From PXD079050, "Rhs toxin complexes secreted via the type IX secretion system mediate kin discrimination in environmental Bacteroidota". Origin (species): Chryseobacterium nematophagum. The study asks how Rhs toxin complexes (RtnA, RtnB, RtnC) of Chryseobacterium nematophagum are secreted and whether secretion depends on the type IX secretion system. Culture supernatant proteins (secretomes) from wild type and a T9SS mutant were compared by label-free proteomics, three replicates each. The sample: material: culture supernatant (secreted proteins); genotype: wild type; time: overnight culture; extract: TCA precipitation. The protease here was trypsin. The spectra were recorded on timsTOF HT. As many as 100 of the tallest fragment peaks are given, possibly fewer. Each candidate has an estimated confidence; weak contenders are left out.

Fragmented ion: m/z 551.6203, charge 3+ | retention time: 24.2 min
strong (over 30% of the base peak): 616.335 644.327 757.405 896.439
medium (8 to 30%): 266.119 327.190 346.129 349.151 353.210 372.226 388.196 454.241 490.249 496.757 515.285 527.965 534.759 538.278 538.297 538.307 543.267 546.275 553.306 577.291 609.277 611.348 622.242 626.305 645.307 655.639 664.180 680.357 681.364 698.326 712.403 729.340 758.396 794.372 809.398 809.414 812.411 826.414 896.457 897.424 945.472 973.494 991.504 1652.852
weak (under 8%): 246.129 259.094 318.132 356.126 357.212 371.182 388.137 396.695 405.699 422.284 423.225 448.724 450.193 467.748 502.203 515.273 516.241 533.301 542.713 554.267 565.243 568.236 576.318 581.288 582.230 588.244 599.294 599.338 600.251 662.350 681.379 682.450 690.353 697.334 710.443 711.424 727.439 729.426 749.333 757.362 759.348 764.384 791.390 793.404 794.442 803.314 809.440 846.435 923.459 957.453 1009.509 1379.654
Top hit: KIQ[Deamidated]SGEISEEEFKK (75%); none of these (25%)
Neutral mass: 1651.839 Da
Annotation: 388.137: internal EEE | 396.695: y6-NH3++ | 422.284: y3 | 448.724: y7++ | 496.757: y8-NH3++ | 515.285: b5 | 533.301: y4-H2O | 616.335: a6 | 626.305: b6-H2O | 644.327: b6 | 662.350: y5-H2O | 680.357: y5 | 697.334: y12-H2O++ | 757.405: b7 | 791.390: y6-H2O | 809.398: y6 | 896.439: y7 | 973.494: b9 | 991.504: y8-H2O | 1009.509: y8 | 1652.852: prec